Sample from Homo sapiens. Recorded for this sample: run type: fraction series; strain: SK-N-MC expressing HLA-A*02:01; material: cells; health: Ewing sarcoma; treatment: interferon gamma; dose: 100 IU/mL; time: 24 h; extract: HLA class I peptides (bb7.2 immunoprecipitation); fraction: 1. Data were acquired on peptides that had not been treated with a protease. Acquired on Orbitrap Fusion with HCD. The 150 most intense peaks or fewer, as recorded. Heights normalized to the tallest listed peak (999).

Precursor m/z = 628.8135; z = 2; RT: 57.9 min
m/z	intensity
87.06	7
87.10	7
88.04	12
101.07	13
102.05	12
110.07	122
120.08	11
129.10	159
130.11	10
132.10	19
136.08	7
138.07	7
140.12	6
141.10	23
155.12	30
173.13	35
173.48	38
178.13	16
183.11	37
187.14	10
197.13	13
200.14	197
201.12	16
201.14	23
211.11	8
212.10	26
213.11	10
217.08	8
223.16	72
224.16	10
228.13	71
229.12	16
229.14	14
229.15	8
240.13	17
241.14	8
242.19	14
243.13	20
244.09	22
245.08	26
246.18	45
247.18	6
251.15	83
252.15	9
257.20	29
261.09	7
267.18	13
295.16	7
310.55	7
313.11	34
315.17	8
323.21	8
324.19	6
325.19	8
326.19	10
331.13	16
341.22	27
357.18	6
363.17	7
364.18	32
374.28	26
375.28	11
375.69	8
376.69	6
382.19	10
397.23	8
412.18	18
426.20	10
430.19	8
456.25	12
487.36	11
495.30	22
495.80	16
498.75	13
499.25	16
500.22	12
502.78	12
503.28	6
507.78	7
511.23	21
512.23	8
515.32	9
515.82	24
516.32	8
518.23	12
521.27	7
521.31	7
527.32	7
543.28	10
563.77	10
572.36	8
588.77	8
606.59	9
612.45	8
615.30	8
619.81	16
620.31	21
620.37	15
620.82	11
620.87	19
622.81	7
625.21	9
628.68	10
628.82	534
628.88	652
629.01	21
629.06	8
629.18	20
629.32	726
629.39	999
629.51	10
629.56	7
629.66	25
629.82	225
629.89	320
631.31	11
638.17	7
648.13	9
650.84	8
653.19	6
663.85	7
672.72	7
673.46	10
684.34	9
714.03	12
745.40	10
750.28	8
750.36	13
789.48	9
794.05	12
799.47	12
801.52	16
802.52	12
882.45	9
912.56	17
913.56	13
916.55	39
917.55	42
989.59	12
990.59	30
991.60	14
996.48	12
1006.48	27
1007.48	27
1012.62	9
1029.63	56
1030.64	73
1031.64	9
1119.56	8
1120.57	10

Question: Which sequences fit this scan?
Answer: HLMEKELDEL 0.98

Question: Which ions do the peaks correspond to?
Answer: y(1) 132.10, y(8) 1006.48, y(9) 1119.56, b(2) 251.15, b(3) 382.19, b(4) 511.23, b(8) 996.48, b(8)^2 498.75, y(2)-18 243.13, b(3)-18 364.18, b(6)-18 750.36, b(6)-18^2 375.69, a(2) 223.16, precursor-18^2 619.81, precursor-17^2 620.31, precursor^2 628.82, int(MEKE) 518.23, D immonium 88.04, E immonium 102.05, H immonium 110.07, a(2) 13C 224.16, b(2) 13C 252.15, b(4) 13C 512.23, y(8) 13C 1007.48, y(9) 13C 1120.57
Likely also present: NLLDQSVIKKV (2+, m/z 628.88): b(2) 228.13, y(2) 246.18, b(3) 341.22, y(3) 374.28, b(4) 456.25, y(4) 487.36, y(6) 673.46, y(7) 801.52, y(8) 916.55, y(9) 1029.63